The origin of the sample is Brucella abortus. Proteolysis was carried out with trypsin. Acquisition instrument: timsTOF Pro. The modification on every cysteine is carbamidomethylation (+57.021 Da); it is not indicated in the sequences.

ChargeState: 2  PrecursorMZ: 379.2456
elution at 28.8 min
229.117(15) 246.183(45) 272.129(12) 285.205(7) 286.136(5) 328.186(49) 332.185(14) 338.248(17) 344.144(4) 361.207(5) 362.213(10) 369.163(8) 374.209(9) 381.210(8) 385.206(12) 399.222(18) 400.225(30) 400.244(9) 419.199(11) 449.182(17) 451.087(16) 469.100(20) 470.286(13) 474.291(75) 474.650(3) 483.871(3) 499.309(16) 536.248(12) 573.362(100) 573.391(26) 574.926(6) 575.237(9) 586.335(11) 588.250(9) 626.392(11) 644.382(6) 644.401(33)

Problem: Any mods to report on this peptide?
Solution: Negative.

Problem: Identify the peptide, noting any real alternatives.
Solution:
  LAVLDVK - secure, 99%

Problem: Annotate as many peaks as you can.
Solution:
246.183	y2
361.207	y3
474.291	y4
573.362	y5
644.401	y6
626.392	y6-18
328.186	int(VLD)
399.222	int(AVLD)